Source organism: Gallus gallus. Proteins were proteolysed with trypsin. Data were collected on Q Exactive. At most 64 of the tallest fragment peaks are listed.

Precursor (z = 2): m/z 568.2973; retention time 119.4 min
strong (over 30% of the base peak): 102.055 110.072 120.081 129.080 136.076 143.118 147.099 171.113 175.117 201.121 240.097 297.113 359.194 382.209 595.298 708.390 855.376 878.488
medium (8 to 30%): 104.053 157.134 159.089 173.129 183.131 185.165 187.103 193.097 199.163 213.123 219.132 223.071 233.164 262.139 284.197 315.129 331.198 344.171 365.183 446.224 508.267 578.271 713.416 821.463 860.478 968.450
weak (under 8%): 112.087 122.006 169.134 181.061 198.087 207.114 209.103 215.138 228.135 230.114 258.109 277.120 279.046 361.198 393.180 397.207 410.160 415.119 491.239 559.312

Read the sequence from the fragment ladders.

The precursor sits at m/z 568.2973 with charge 2+, so the neutral mass is 1134.580 Da.

y series, C-terminal residue first, counted from water plus a proton (19.018):
y1 175.117: +156.099 = R
y2 361.198: +186.081 = W
y3 508.267: +147.069 = F
y4 595.298: +87.031 = S
y5 708.390: +113.092 = L/I
y6 821.463: +113.073 = L/I
y7 878.488: +57.025 = G
MH+ exceeds the last y ion by 257.10, corresponding to a gap, perhaps A + W, or E + Q

Here is the b series, read from the N-terminus and starting from a proton (1.007):
b2 258.109: +257.102 = a gap, perhaps A + W, or E + Q
b3 315.129: +57.020 = G

So far the sequence reads [257.102]GLLSFWR, with masses in place of the unread parts. Read L as L or I.

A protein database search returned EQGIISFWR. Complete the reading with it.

The gap of 257.102 is EQ, calculated 257.101.
The peptide's calculated mass is 1134.582 Da.

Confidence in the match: 0.99
Identified fragments: y1 175.117, y2 361.198, y3 508.267, y4 595.298, y5 708.390, y6 821.463, y7 878.488, b2 258.109, b3 315.129, y2-NH3 344.171, y3-NH3 491.239, y4-NH3 578.271, y7-H2O 860.478, b2-H2O 240.097, a1 102.055, a2 230.114, int. GI-CO 143.118, int. GI 171.113, int. GII 284.197, immonium R-NH3 112.087, immonium F 120.081, immonium W 159.089